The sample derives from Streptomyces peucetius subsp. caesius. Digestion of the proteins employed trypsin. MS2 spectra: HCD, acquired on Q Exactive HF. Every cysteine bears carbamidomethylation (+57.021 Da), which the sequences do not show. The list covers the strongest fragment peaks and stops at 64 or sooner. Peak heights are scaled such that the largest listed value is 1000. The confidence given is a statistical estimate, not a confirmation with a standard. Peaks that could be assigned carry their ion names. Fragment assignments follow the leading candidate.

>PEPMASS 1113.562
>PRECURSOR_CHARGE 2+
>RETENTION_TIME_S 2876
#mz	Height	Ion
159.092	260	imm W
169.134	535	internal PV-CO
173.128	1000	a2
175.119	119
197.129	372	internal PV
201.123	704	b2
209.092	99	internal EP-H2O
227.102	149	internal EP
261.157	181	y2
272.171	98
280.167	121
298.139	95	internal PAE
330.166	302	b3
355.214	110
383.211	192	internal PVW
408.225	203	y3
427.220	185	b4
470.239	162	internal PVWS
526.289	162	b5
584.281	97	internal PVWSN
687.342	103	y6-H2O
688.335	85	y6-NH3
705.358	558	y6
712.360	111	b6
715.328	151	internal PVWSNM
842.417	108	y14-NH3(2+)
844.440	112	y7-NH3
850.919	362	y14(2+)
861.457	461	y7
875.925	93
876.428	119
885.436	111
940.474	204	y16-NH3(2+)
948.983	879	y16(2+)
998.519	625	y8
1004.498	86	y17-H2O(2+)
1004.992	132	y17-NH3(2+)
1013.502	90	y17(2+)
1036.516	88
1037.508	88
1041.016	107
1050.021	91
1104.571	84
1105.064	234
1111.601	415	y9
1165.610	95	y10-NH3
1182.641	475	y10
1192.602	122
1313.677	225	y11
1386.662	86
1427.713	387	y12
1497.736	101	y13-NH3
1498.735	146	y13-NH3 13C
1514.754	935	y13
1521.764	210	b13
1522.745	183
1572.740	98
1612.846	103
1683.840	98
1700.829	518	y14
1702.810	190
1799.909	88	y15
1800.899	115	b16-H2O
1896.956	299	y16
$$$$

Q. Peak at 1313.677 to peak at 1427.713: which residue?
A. The spacing of 114.036 matches asparagine (N), whose residue mass is 114.043.

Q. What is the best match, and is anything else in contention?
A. SLEPVWSNMALHRPAEFNK
Confidence: 99%